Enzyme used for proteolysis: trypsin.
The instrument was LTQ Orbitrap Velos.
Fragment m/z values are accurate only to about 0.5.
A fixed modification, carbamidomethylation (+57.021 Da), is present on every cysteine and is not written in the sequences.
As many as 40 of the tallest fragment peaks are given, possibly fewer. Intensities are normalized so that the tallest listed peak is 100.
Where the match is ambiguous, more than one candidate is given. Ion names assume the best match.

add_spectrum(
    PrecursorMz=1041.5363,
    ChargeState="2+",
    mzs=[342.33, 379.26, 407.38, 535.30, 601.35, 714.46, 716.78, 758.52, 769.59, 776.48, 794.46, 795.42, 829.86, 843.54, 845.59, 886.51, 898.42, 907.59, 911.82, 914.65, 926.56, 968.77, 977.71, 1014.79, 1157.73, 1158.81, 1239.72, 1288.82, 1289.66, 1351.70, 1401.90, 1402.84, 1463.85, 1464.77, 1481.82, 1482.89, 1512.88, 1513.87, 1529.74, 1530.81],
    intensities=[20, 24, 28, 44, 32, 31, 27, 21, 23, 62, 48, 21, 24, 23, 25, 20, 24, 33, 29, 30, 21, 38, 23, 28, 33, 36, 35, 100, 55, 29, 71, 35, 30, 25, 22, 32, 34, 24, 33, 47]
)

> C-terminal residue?
That is lysine (K).

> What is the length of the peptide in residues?
Peptide length = 18 residues.

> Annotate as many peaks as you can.
407.38,b4-H2O
535.30,b5-H2O
601.35,y5
714.46,y6
776.48,b7-H2O
794.46,b7
795.42,b7 M+1
829.86,y14++
843.54,y7
898.42,y15++
907.59,b8-H2O
914.65,y8
968.77,b17++
1157.73,y10
1239.72,b11
1288.82,y11
1289.66,y11 M+1
1351.70,b12-NH3
1401.90,y12
1402.84,y12 M+1
1463.85,b13-H2O
1481.82,b13
1529.74,y13

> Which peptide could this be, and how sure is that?
EASHKQIMENAEINNIIK
Confidence: almost certain

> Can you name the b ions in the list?
b7, b11, b13 and b17.

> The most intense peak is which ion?
It is y11 at m/z 1288.82: the last 11 residues (MENAEINNIIK), charge 1+.